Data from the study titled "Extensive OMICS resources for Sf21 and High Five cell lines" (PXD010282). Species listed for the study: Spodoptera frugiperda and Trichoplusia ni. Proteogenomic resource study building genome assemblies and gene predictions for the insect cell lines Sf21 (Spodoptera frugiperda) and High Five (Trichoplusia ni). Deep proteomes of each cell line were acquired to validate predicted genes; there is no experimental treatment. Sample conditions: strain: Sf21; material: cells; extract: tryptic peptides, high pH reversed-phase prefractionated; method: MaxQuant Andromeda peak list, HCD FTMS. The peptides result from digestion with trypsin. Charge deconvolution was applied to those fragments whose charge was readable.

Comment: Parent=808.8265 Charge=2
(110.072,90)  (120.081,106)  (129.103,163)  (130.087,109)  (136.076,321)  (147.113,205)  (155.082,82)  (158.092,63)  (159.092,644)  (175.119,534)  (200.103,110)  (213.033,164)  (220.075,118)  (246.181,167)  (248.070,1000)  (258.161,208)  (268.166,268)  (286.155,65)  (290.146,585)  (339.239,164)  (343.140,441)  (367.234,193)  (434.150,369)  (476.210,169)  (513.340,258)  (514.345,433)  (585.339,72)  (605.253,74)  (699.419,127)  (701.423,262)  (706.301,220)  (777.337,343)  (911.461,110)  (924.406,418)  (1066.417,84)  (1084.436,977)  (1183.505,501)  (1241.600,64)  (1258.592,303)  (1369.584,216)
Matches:
  SC[Carbamidomethyl]WVC[Carbamidomethyl]FATEADDR	99%
Elemental formula: C67H97N19O24S2 | Monoisotopic mass: 1615.6395 Da | Precursor error: -0.7 ppm | Matched intensity: 62% | Bond coverage: 10 of 12
Assigned peaks:
  248.07 b2
  1084.44 y9
  159.09 imm. W
  290.15 y2
  175.12 y1
  1183.51 y10
  924.41 y8
  434.15 b3
  777.34 y7
  706.30 y6
  1369.58 y11
  258.16 int. WV-28
  476.21 y4
  220.08 a2
  120.08 imm. F
  1066.42 y9-18
  605.25 y5
  286.16 int. WV
  158.09 y1-17